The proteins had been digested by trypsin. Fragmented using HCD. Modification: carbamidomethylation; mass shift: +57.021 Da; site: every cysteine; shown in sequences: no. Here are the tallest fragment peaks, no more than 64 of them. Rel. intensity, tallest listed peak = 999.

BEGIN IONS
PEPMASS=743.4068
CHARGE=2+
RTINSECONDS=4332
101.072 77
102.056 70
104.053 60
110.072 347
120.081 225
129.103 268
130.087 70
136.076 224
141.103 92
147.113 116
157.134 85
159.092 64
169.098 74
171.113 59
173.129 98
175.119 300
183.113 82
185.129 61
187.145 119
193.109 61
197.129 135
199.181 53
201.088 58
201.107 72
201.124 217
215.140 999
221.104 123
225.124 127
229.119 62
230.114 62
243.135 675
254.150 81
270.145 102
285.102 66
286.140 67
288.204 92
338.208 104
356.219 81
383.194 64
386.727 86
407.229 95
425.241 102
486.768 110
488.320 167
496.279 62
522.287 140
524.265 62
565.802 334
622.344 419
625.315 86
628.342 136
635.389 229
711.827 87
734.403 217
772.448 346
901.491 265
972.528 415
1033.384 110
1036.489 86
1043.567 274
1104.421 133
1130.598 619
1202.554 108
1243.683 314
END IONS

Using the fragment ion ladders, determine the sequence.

A precursor at m/z 743.4068 with charge 2+ means a neutral mass of 1484.799 Da.

Series: y; read from: C-terminus; start: water plus a proton (19.018):
y1 175.119: +156.101 = R
y2 288.204: +113.085 = L/I
y4 488.320: +200.116 = a gap that could be L/I + S, or T + V
y5 635.389: +147.069 = F
y6 772.448: +137.059 = H
y7 901.491: +129.043 = E
y8 972.528: +71.037 = A
y9 1043.567: +71.039 = A
y10 1130.598: +87.031 = S
y11 1243.683: +113.085 = L/I
The last y ion falls 242.12 short of MH+, which corresponds to a gap that could be E + L/I, or K + N

The b series is read from the N-terminus and starts from a proton (1.007):
b2 243.135: +242.128 = a gap that could be E + L/I, or K + N
b3 356.219: +113.084 = L/I

Together the steps give [gap 242.128]LSAAEHF[gap 200.116]LR, with each open stretch written as its mass. Any L could be I.

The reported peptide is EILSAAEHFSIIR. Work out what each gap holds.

The gap of 242.128 is EI, calculated 242.127.
The gap of 200.116 is SI, calculated 200.116.
Total: 1484.799 Da calculated, 1484.799 Da from the precursor.

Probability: 0.99
Peak identities: 102.056 = a1, 110.072 = imm(H), 120.081 = imm(F), 173.129 = int. LS-CO, 175.119 = y1, 183.113 = int. LS-H2O, 201.088 = int. AE, 201.124 = int. LS, 215.140 = a2, 225.124 = b2-H2O, 230.114 = int. SAA, 243.135 = b2, 288.204 = y2, 338.208 = b3-H2O, 356.219 = b3, 386.727 = y6++, 425.241 = b4-H2O, 486.768 = y8++, 488.320 = y4, 496.279 = b5-H2O, 522.287 = y9++, 565.802 = y10++, 622.344 = y11++, 635.389 = y5, 734.403 = precursor-H2O++, 772.448 = y6, 901.491 = y7, 972.528 = y8, 1043.567 = y9, 1130.598 = y10, 1243.683 = y11